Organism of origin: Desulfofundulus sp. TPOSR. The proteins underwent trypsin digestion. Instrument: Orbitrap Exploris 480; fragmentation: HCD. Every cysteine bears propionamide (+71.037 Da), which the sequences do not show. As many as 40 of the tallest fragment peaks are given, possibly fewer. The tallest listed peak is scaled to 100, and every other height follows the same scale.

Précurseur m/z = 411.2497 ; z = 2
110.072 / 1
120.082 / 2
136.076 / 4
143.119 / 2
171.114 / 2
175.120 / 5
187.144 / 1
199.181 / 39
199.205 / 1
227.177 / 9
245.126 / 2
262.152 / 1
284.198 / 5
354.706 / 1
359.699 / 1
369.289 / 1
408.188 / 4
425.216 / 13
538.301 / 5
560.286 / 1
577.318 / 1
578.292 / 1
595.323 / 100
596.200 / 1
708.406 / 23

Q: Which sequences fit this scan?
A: LLGIYSR
Estimated probability: 0.99

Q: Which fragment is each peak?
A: y1 = 175.120, y2 = 262.152, y3 = 425.216, y4 = 538.301, y5 = 595.323, y6 = 708.406, y6^2+ = 354.706, b2 = 227.177, b3 = 284.198, y2-17 = 245.126, y3-17 = 408.188, y5-18 = 577.318, y5-17 = 578.292, a2 = 199.181, int(LG-28) = 143.119, int(LG) = 171.114, Y immonium = 136.076

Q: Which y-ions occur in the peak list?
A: y1, y2, y3, y4, y5 and y6.

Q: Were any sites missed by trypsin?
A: The peptide contains none.

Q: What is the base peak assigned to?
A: m/z 595.323: y5, the last 5 residues (GIYSR), charge 1+.

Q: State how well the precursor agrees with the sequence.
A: The calculated m/z is 411.2476, so the error is +5.1 ppm.